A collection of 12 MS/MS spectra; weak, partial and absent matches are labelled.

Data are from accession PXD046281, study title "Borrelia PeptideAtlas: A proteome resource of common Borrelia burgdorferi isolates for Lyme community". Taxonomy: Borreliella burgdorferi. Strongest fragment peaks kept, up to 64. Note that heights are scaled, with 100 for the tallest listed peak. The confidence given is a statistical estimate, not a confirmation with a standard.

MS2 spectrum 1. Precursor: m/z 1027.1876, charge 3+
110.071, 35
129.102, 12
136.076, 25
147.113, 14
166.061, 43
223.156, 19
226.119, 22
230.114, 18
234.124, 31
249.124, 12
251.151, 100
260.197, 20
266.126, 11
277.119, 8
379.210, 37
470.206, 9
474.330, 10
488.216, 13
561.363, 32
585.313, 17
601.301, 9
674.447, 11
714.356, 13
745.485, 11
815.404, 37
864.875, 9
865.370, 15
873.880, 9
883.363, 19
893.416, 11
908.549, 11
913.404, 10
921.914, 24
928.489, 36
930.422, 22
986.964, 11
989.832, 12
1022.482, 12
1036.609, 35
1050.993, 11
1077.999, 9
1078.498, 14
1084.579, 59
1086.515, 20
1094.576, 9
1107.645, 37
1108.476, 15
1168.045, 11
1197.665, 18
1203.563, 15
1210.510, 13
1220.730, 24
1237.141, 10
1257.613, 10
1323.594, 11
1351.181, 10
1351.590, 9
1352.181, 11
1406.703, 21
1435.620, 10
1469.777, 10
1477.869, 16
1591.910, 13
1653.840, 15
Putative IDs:
  IHQNN[Deamidated]GLDTENNHNGSLLAGAYAISTLIK (about even)
  IHQNNGLDTENN[Deamidated]HNGSLLAGAYAISTLIK (less likely)
  IHQNNGLDTEN[Deamidated]NHNGSLLAGAYAISTLIK (less likely)
  IHQN[Deamidated]NGLDTENNHNGSLLAGAYAISTLIK (less likely)
Ion assignments (top candidate): 147.113 y1, 260.197 y2, 474.330 y4, 561.363 y5, 674.447 y6, 745.485 y7, 908.549 y8, 1036.609 y10, 1107.645 y11, 1220.730 y12, 1477.869 y15, 1591.910 y16, 1351.181 y26²⁺, 251.151 b2, 379.210 b3, 893.416 b8, 1351.590 b12, 873.880 b16²⁺, 930.422 b17²⁺, 986.964 b18²⁺, 1022.482 b19²⁺, 1050.993 b20²⁺, 1086.515 b21²⁺, 1168.045 b22²⁺, 1203.563 b23²⁺, 129.102 y1-H2O, 1406.703 y27-NH3²⁺, 864.875 b16-H2O²⁺, 865.370 b16-NH3²⁺, 921.914 b17-NH3²⁺, 1077.999 b21-NH3²⁺, 223.156 a2, 1323.594 a12, 266.126 int HQ, 110.071 Imm-H, 136.076 Imm-Y, 1078.498 b21-NH3²⁺ isotope

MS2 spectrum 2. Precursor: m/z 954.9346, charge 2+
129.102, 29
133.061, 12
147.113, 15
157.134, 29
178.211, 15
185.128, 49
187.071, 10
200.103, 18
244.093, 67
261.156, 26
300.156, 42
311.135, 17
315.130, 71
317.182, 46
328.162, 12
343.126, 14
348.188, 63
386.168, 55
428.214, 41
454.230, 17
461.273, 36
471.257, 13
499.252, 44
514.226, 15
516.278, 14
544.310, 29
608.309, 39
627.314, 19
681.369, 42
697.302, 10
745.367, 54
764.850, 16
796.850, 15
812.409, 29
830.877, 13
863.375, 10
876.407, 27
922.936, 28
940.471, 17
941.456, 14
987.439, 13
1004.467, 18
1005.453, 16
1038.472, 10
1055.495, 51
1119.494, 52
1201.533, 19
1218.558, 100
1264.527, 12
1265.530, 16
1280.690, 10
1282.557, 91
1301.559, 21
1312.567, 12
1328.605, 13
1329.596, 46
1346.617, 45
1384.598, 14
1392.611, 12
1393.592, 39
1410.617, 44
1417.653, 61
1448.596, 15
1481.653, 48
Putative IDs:
  IADQAQYN[Deamidated]QMHM[Oxidation]LSNK (highly likely)
  IADQAQYNQ[Deamidated]MHM[Oxidation]LSNK (less likely)
Chemical formula: C79H125N23O28S2; Precursor mass error: +2.1 ppm; Intensity explained: 82%; Order not fixed by the main ion series: I1-A2
Ion assignments (top candidate): 147.113 y1, 261.156 y2, 348.188 y3, 461.273 y4, 608.309 y5, 745.367 y6, 876.407 y7, 1004.467 y8, 1119.494 y9, 1282.557 y10, 1410.617 y11, 1481.653 y12, 185.128 b2, 300.156 b3, 428.214 b4, 499.252 b5, 627.314 b6, 1301.559 b11, 1448.596 b12, 129.102 y1-H2O, 544.310 y5-CH4SO, 681.369 y6-CH4SO, 812.409 y7-CH4SO, 940.471 y8-CH4SO, 987.439 y8-NH3, 1055.495 y9-CH4SO, 1218.558 y10-CH4SO, 1265.530 y10-NH3, 1346.617 y11-CH4SO, 1392.611 y11-H2O, 1393.592 y11-NH3, 697.302 y11-NH3²⁺, 1417.653 y12-CH4SO, 796.850 y13-NH3²⁺, 1384.598 b12-CH4SO, 157.134 a2, 471.257 a5, 922.936 prec-CH4SO²⁺, 187.071 int AD, 200.103 int QA, 244.093 int DQ, 315.130 int ADQ, 328.162 int QAQ, 386.168 int ADQA

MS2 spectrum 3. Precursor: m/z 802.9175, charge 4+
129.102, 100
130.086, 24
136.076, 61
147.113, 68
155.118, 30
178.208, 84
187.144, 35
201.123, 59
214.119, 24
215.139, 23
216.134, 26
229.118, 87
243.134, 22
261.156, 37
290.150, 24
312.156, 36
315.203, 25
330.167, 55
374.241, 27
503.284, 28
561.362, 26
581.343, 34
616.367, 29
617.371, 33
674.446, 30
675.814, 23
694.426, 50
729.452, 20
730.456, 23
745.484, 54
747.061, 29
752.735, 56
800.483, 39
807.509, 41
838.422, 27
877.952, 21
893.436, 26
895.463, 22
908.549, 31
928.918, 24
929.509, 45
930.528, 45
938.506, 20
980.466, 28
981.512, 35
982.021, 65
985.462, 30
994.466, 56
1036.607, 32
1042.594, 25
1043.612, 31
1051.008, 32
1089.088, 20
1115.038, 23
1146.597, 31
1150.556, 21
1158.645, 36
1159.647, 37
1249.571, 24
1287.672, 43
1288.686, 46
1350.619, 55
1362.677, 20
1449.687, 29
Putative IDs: unidentified

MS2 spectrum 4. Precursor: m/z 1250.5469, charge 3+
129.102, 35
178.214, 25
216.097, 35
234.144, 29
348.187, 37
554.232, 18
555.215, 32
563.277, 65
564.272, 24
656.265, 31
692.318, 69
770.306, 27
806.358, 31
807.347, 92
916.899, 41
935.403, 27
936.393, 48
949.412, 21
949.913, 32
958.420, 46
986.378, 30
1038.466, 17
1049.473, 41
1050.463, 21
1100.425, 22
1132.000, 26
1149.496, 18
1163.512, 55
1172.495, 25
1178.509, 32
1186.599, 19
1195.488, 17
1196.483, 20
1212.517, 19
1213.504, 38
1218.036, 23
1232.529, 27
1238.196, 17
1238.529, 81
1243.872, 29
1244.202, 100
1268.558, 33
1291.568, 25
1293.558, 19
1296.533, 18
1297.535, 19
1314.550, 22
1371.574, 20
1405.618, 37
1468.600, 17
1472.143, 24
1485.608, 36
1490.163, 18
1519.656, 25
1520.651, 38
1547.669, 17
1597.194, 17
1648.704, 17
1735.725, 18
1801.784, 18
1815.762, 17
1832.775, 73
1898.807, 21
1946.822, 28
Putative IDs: unassigned

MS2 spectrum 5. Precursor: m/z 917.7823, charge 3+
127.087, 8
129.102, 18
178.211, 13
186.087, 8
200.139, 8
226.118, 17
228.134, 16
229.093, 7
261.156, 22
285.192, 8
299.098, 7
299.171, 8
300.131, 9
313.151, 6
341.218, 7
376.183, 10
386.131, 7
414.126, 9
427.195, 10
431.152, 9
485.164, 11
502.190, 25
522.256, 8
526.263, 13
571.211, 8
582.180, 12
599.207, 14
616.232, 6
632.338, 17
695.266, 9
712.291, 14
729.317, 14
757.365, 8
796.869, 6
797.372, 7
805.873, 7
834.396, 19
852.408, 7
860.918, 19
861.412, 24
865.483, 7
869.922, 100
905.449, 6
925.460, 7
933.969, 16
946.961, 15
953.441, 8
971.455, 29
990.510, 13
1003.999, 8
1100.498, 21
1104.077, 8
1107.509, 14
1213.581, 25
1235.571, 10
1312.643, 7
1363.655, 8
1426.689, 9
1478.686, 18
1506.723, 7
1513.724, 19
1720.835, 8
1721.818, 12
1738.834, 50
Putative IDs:
  DSNNANILK[Acetyl]PQSNVLEHSDQKDNK with an M+1 precursor (highly likely)
Chemical formula: C113H184N36O44; Intensity explained: 73%; Order not fixed by the main ion series: D1-N4, L8-K9, P10-Q11, S18-D19, Q20-K21, N23-K24
Ion assignments: 261.156 y2, 376.183 y3, 632.338 y5, 834.396 y7, 971.455 y8, 1100.498 y9, 1213.581 y10, 1312.643 y11, 1426.689 y12, 1513.724 y13, 757.365 y13²⁺, 1738.834 y15, 869.922 y15²⁺, 431.152 b4, 502.190 b5, 616.232 b6, 729.317 b7, 129.102 y1-H2O, 953.441 y8-H2O, 1720.835 y15-H2O, 1721.818 y15-NH3, 860.918 y15-H2O²⁺, 861.412 y15-NH3²⁺, 299.098 b3-H2O, 414.126 b4-NH3, 485.164 b5-NH3, 599.207 b6-NH3, 712.291 b7-NH3, 186.087 int NA, 200.139 int NI-CO, 226.118 int PQ, 228.134 int NI, 229.093 int NN, 299.171 int ANI, 300.131 int NNA, 313.151 int PQS, 341.218 int NIL, 427.195 int PQSN, 526.263 int PQSNV

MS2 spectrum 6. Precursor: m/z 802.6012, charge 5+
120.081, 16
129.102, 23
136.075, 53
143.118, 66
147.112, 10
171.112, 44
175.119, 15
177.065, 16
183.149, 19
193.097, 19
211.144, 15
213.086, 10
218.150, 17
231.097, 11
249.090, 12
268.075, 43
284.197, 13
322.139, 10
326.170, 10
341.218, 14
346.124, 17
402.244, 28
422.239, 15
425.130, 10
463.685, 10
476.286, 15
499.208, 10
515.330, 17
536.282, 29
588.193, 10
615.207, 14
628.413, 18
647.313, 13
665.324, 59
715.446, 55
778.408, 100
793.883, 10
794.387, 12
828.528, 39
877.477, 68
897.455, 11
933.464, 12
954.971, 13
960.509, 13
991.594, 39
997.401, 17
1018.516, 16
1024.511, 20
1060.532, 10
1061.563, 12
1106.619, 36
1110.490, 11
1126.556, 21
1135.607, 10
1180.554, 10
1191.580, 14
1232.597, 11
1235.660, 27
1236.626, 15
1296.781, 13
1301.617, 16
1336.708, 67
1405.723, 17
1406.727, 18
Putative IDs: unassigned

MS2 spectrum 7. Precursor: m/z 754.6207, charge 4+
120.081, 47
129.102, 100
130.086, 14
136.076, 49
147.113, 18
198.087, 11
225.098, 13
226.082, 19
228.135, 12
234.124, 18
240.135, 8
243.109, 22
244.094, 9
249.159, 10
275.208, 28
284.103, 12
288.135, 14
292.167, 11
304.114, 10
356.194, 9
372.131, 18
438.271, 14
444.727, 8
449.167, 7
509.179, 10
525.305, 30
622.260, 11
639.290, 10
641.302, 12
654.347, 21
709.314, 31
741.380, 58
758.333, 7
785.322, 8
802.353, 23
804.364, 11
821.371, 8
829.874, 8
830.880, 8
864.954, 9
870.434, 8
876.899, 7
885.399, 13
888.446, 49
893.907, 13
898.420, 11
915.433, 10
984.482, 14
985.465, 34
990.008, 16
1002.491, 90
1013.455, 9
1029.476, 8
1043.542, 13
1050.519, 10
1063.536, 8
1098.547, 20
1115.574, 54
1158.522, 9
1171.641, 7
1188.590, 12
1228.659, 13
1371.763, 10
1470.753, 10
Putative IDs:
  QN[Deamidated]PWIYLNEEEKNQILNFSESYKK (less likely)
  QNPWIYLNEEEKNQILNFSESYKK with an M+1 precursor (less likely)
  QNPWIYLN[Deamidated]EEEKNQILNFSESYKK (less likely)
  QNPWIYLNEEEKN[Deamidated]QILNFSESYKK (less likely)
Ion assignments (top candidate): 147.113 y1, 275.208 y2, 438.271 y3, 525.305 y4, 654.347 y5, 741.380 y6, 888.446 y7, 444.727 y7²⁺, 1002.491 y8, 1115.574 y9, 1228.659 y10, 1470.753 y12, 1050.519 y17²⁺, 1188.590 y19²⁺, 244.094 b2, 129.102 y1-H2O, 130.086 y1-NH3, 870.434 y7-H2O, 984.482 y8-H2O, 985.465 y8-NH3, 1098.547 y9-NH3, 226.082 b2-H2O, 228.135 int LN, 243.109 int NQ, 292.167 int YK, 304.114 int SES, 356.194 int NQI, 120.081 Imm-F, 136.076 Imm-Y

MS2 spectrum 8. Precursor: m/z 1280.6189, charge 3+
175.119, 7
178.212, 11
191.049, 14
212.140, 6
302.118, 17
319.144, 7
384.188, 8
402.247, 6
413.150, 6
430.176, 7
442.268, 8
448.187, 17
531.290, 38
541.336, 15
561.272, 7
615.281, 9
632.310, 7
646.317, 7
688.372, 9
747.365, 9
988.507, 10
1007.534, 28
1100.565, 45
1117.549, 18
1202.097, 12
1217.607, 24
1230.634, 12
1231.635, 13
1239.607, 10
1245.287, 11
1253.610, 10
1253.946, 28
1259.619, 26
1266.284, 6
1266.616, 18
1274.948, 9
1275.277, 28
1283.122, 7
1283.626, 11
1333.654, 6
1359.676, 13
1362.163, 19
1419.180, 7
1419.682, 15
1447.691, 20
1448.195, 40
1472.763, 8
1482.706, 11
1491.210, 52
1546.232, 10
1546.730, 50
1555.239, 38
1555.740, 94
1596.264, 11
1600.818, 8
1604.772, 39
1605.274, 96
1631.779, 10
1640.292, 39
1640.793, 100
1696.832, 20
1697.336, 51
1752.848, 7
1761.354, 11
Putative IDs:
  [Acetyl]-M[Oxidation]KELAVQSGNGTYSDADRGSIQIEIEQLTDEINR with an M+1 precursor (almost certain)
Chemical formula: C159H260N46O62S; Intensity explained: 76%; Order not fixed by the main ion series: M1-K2, Y13-D15, A16-D17, R18-I21, Q27-L28, I32-N33
Ion assignments: 175.119 y1, 402.247 y3, 531.290 y4, 646.317 y5, 747.365 y6, 988.507 y8, 1117.549 y9, 1230.634 y10, 1359.676 y11, 1472.763 y12, 1600.818 y13, 1007.534 y17²⁺, 1100.565 y19²⁺, 1283.122 y22²⁺, 1333.654 y23²⁺, 1362.163 y24²⁺, 1419.180 y25²⁺, 1447.691 y26²⁺, 1491.210 y27²⁺, 1555.239 y28²⁺, 1604.772 y29²⁺, 1640.292 y30²⁺, 1696.832 y31²⁺, 1761.354 y32²⁺, 1482.706 y27-NH3²⁺, 1546.232 y28-H2O²⁺, 1596.264 y29-NH3²⁺, 1631.779 y30-NH3²⁺, 1752.848 y32-NH3²⁺, 442.268 int KELA, 1231.635 y10 isotope, 1283.626 y22²⁺ isotope, 1419.682 y25²⁺ isotope, 1448.195 y26²⁺ isotope, 1546.730 y28-H2O²⁺ isotope, 1555.740 y28²⁺ isotope, 1605.274 y29²⁺ isotope, 1640.793 y30²⁺ isotope, 1697.336 y31²⁺ isotope

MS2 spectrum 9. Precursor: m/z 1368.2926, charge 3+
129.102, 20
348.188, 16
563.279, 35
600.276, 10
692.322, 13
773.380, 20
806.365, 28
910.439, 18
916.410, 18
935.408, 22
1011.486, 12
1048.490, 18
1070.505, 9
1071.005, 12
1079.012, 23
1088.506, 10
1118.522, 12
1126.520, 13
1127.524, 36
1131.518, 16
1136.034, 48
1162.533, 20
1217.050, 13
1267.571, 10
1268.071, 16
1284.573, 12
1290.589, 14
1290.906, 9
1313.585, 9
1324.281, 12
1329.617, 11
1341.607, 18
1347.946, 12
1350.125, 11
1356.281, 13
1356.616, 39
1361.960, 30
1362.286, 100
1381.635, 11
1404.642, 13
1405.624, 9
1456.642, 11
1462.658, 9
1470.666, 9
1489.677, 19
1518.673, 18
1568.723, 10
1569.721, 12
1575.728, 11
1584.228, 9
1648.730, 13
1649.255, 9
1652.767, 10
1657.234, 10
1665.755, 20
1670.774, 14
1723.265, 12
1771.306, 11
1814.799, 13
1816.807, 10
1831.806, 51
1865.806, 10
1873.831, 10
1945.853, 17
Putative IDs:
  NLKN[Deamidated]TSNHTNSENLTGNSTKNPSENNQNLENESQNSK with an M+1 precursor (about even)
  N[Deamidated]LKNTSNHTNSEN[Deamidated]LTGNSTKNPSENNQNLENESQNSK (less likely)
Ion assignments (top candidate): 348.188 y3, 563.279 y5, 692.322 y6, 806.365 y7, 935.408 y8, 1048.490 y9, 1162.533 y10, 1290.589 y11, 1404.642 y12, 1518.673 y13, 1831.806 y16, 916.410 y16²⁺, 1945.853 y17, 1131.518 y20²⁺, 1217.050 y22²⁺, 1267.571 y23²⁺, 1873.831 y34²⁺, 773.380 b7, 910.439 b8, 1011.486 b9, 1341.607 b12, 1568.723 b14, 1079.012 b20²⁺, 1136.034 b21²⁺, 1470.666 b27²⁺, 1584.228 b29²⁺, 129.102 y1-H2O, 1070.505 b20-NH3²⁺, 1127.524 b21-NH3²⁺, 1575.728 b29-NH3²⁺, 1361.960 prec-H2O³⁺, 1362.286 prec-NH3³⁺, 1071.005 b20-NH3²⁺ isotope, 1268.071 y23²⁺ isotope, 1405.624 y12 isotope, 1569.721 b14 isotope

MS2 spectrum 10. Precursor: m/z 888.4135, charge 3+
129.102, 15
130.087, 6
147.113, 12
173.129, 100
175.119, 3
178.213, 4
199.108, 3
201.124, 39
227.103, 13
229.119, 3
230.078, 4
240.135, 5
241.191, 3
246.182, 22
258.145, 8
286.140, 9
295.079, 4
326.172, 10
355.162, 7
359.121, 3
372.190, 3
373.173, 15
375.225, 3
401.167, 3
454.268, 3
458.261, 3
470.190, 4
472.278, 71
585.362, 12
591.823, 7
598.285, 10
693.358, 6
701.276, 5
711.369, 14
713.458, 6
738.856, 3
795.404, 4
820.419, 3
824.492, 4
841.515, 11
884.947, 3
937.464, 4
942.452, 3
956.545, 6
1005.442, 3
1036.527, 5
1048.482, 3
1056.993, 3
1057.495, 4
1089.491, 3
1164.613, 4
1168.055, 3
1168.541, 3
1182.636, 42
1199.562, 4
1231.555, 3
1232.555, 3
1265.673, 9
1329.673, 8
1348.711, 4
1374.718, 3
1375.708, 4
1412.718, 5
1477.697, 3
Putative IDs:
  SLGDLNNDEN[Deamidated]LM[Oxidation]M[Oxidation]PEDQKLPEVK with an M+1 precursor (about even)
  SLGDLNN[Deamidated]DENLM[Oxidation]M[Oxidation]PEDQKLPEVK with an M+1 precursor (about even)
Ion assignments (top candidate): 147.113 y1, 246.182 y2, 375.225 y3, 472.278 y4, 585.362 y5, 713.458 y6, 841.515 y7, 956.545 y8, 1182.636 y10, 591.823 y10²⁺, 1329.673 y11, 738.856 y12²⁺, 795.404 y13²⁺, 1231.555 y21²⁺, 201.124 b2, 258.145 b3, 373.173 b4, 129.102 y1-H2O, 130.087 y1-NH3, 454.268 y4-H2O, 824.492 y7-NH3, 1265.673 y11-CH4SO, 1412.718 y12-CH4SO, 1199.562 y21-CH4SO²⁺, 240.135 b3-H2O, 355.162 b4-H2O, 173.129 a2, 199.108 int PE-CO, 227.103 int PE, 229.119 int DL, 230.078 int ND, 286.140 int LGD, 295.079 int M[Oxidation]M[Oxidation], 326.172 int PEV, 359.121 int NDE, 372.190 int DQK, 470.190 int PEDQ, 598.285 int PEDQK, 711.369 int PEDQKL

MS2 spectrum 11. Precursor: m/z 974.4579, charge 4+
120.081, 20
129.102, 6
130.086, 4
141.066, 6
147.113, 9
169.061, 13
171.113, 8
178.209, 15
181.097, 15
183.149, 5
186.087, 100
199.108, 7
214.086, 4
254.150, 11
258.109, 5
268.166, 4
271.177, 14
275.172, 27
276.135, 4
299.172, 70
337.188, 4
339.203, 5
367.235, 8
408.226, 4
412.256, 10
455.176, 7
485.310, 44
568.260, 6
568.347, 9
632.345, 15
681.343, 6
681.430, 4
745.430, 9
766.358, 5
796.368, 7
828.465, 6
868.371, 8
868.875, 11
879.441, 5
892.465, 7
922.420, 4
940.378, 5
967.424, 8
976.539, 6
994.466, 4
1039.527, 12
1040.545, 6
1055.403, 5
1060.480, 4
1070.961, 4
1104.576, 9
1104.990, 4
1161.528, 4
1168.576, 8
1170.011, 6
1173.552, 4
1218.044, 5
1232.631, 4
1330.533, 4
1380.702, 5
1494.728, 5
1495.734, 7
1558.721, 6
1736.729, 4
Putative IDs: none found

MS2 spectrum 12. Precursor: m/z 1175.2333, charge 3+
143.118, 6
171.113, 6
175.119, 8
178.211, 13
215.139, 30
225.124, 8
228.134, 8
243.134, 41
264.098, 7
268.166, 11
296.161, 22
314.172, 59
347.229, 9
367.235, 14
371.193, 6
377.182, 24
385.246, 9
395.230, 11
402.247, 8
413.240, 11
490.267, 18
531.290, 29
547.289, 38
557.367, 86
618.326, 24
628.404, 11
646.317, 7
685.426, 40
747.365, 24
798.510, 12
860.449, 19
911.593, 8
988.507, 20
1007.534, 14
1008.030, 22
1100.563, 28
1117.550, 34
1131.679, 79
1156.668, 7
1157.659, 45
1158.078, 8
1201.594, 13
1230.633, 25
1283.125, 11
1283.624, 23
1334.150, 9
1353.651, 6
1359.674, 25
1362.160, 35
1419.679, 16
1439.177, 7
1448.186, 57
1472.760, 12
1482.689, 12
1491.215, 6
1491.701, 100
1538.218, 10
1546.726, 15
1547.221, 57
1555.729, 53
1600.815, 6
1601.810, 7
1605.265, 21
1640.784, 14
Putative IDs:
  ELAVQSGN[Deamidated]GTYSDADRGSIQIEIEQLTDEINR with an M+1 precursor (almost certain)
Chemical formula: C146H236N42O59; Intensity explained: 66%; Order not fixed by the main ion series: E1-L2, G9-T10, A14-D15, R16-I19, I30-N31
Ion assignments: 175.119 y1, 402.247 y3, 531.290 y4, 646.317 y5, 747.365 y6, 860.449 y7, 988.507 y8, 1117.550 y9, 1230.633 y10, 1359.674 y11, 1472.760 y12, 1600.815 y13, 1007.534 y17²⁺, 1100.563 y19²⁺, 1158.078 y20²⁺, 1201.594 y21²⁺, 1283.125 y22²⁺, 1362.160 y24²⁺, 1419.679 y25²⁺, 1448.186 y26²⁺, 1491.701 y27²⁺, 1555.729 y28²⁺, 1605.265 y29²⁺, 1640.784 y30²⁺, 243.134 b2, 314.172 b3, 413.240 b4, 1353.651 y24-NH3²⁺, 1482.689 y27-H2O²⁺, 1546.726 y28-H2O²⁺, 1547.221 y28-NH3²⁺, 225.124 b2-H2O, 296.161 b3-H2O, 395.230 b4-H2O, 215.139 a2, 385.246 a4, 143.118 int AV-CO, 171.113 int AV, 228.134 int VQ, 371.193 int QIE, 1008.030 y17²⁺ isotope, 1283.624 y22²⁺ isotope, 1601.810 y13 isotope